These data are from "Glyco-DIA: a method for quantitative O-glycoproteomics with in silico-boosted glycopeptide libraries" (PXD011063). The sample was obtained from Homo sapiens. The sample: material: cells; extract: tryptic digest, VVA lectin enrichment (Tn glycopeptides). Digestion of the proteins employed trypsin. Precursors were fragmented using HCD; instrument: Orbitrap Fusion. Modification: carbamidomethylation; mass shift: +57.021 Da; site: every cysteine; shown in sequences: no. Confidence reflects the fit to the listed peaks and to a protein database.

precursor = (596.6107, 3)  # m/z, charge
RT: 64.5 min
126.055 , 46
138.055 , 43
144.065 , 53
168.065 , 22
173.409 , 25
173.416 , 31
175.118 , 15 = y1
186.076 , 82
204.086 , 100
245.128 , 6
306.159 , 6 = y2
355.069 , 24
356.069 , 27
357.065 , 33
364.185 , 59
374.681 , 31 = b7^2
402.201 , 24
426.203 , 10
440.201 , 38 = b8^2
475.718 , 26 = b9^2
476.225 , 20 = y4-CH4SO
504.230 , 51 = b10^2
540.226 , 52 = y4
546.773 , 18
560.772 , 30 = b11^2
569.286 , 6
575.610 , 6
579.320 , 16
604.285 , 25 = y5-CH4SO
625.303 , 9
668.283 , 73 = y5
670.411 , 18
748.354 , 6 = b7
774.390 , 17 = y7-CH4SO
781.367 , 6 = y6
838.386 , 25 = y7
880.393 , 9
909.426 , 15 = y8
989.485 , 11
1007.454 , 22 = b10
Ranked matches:
- VLHHM[Oxidation]GGMAGLQSM[Oxidation]MR | 0.75
- VLHHM[Oxidation]GGMAGLQSMM[Oxidation]R | 0.20
The doubt is over which residue is modified.
Taxon: Homo sapiens